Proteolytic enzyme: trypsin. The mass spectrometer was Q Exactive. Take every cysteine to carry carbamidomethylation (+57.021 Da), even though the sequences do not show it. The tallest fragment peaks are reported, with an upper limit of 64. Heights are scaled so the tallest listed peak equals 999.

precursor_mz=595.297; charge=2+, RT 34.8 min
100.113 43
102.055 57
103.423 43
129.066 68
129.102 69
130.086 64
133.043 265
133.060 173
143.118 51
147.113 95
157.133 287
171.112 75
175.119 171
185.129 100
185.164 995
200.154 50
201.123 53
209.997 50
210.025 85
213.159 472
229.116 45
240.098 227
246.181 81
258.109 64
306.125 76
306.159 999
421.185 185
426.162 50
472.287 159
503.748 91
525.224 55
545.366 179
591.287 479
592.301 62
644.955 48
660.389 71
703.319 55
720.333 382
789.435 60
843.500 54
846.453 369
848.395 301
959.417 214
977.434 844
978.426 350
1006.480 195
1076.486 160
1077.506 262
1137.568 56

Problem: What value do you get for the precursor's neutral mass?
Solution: Subtract 1.00728 from the m/z and multiply the result by 2: 1188.579 Da.

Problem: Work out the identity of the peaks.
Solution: 175.119 [y1 +R], 306.159 [y2 +M], 421.185 [y3 +D], 591.287 [y5 +GL], 720.333 [y6 +E], 848.395 [y7 +Q], 977.434 [y8 +E], 1076.486 [y9 +V], 213.159 [b2 +IV], 959.417 [y8-H2O], 185.164 [a2], 143.118 [internal GL-CO], 171.112 [internal GL], 201.123 [internal VE-CO], 229.116 [internal VE], 240.098 [internal EQ-H2O], 258.109 [internal EQ], 102.055 [immonium E]

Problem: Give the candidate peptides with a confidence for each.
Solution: IVEQEGLDMR
Certainty: secure, 99%

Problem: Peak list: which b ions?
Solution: b2.